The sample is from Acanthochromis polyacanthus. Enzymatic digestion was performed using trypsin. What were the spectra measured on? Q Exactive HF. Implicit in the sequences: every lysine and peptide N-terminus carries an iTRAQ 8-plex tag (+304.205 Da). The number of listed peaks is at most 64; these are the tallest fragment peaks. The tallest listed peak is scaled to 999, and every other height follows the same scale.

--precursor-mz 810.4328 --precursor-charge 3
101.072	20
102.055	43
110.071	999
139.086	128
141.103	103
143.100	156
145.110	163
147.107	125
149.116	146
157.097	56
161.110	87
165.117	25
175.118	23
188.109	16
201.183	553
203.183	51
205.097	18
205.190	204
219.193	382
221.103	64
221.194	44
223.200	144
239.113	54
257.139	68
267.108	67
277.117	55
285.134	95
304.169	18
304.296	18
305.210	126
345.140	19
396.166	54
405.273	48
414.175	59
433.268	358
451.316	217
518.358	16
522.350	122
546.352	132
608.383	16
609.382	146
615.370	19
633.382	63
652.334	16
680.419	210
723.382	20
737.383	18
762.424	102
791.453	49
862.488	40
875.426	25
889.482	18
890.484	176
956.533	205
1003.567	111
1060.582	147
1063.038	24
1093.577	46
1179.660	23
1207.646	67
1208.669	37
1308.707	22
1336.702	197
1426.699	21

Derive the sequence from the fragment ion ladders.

From precursor m/z 810.4328 and charge 3+, the neutral mass comes to 2428.277 Da.

y series, C-terminal end first, starting from the mass of water plus a proton (19.018):
y1 451.316: +432.298 = K(+304.21)
y2 522.350: +71.034 = A
y3 609.382: +87.032 = S
y4 680.419: +71.037 = A
y6 956.533: +276.114 = a gap, perhaps E + F
y7 1093.577: +137.044 = H
y? 1426.699: +333.122 = a gap, perhaps M(+15.99) + W
Spacing between the final y ion and MH+: 1002.58 = an unassigned stretch

The b-ion series, read from the N-terminus, with a start of 1.007 (one proton):
b1 433.268: +432.261 = Q with the terminal +304.21
b2 546.352: +113.084 = L/I
b3 633.382: +87.030 = S
b4 762.424: +129.042 = E
b5 890.484: +128.060 = Q
b6 1003.567: +113.083 = L/I
b7 1060.582: +57.015 = G
b8 1207.646: +147.064 = F
b9 1336.702: +129.056 = E

Together the steps give QLSEQLGFEH[276.114]ASAK, with each open stretch written as its mass. I and L are not distinguished.

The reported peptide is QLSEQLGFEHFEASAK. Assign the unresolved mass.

The gap of 276.114 is FE, calculated 276.111.
Whole peptide: calculated 2428.285 Da, measured 2428.277.

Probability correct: 99%
Annotation:
101.072	imm. Q
102.055	imm. E
110.071	imm. H
205.097	internal-GF
239.113	internal-EH-CO
257.139	internal-HF-CO
267.108	internal-EH
277.117	internal-FE
285.134	internal-HF
305.210	cleaved tag
345.140	internal-SEQ
396.166	internal-FEH-H2O
405.273	a1
414.175	internal-FEH
433.268	b1
451.316	y1
518.358	a2
522.350	y2
546.352	b2
609.382	y3
615.370	b3-H2O
633.382	b3
680.419	y4
737.383	b10^2+
762.424	b4
791.453	y5-H2O
862.488	a5
875.426	b12^2+
890.484	b5
956.533	y6
1003.567	b6
1060.582	b7
1093.577	y7
1179.660	a8
1207.646	b8
1308.707	a9
1336.702	b9
1426.699	y10